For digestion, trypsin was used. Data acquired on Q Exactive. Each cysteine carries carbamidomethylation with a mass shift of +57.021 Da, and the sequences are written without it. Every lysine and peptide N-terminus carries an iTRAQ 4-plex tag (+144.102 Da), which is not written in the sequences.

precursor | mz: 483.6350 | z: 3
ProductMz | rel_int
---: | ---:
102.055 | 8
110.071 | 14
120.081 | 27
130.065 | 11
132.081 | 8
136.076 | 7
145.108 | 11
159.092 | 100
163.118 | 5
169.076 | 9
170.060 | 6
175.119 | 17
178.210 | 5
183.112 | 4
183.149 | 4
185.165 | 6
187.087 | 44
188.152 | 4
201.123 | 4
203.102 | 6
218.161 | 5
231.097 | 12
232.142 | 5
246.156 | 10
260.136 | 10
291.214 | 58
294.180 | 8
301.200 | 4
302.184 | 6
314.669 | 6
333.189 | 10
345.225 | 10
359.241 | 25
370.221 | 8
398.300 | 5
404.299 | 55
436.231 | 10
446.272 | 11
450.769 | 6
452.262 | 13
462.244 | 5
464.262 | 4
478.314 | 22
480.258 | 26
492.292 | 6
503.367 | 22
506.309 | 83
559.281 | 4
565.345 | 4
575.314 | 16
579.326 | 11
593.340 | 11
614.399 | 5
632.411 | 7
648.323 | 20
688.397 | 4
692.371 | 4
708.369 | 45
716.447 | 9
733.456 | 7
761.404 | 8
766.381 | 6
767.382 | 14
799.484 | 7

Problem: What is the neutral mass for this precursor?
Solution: 1447.883 Da, which is the difference m/z − 1.00728 multiplied by 3.

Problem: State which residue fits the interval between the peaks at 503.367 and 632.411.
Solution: The spacing comes out at 129.044. That corresponds to glutamate (E), residue mass 129.043.

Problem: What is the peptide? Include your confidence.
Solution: TLFPLTEVIK (99%)

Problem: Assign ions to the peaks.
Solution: 506.309: b3; 291.214: y1; 404.299: y2; 120.081: F immonium; 359.241: b2; 503.367: y3; 478.314: a3; 145.108: cleaved tag; 246.156: b1; 716.447: b5; 102.055: E immonium; 733.456: y5; 799.484: b6-H2O; 632.411: y4; 218.161: a1; 614.399: y4-H2O

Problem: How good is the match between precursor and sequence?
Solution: That is an error of -4.3 ppm, since the calculated m/z is 483.6371.

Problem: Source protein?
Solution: X-ray repair cross-complementing protein 5 (Xrcc5, P27641), residues 535 to 544.